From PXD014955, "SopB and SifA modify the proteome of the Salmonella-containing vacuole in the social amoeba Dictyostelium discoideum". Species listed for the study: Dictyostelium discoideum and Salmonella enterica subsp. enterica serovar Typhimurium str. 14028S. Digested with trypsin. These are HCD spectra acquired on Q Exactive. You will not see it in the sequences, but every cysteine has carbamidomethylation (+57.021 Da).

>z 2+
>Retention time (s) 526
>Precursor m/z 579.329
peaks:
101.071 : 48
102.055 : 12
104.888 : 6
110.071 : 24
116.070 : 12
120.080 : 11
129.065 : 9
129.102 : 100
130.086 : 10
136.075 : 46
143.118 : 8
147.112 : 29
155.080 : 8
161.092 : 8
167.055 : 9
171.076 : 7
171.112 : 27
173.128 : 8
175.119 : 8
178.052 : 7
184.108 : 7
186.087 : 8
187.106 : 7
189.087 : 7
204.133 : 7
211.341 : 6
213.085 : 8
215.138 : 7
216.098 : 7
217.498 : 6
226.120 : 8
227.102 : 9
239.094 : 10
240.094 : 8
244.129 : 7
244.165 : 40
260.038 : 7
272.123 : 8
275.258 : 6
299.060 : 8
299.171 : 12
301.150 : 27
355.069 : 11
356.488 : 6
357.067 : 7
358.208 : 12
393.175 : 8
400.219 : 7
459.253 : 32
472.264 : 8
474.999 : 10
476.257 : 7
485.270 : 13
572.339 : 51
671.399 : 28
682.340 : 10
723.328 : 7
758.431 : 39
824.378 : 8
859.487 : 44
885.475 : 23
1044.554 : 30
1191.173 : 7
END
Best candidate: LGQTSVLTNPK
Probability: 0.99
Lower-ranked matches: none
PTMs: none; Calculated monoisotopic mass: 1156.6452 Da; Cleavages seen: 10 of 10; Protein: HEAT repeat-containing protein 1 homolog (heatr1, Q54ML4); Organism: Dictyostelium discoideum; Stretches of unproven order: none
Peak identities:
ion	m/z
y1 +K	147.11
y2 +P	244.17
y3 +N	358.21
y4 +T	459.25
y5 +L	572.34
y6 +V	671.40
y7 +S	758.43
y8 +T	859.49
y10 +GQ	1044.55
b2 +LG	171.11
b3 +Q	299.17
b4 +T	400.22
y1-H2O	129.10
y1-NH3	130.09
y9-H2O++	485.27
a2	143.12
immonium Q	101.07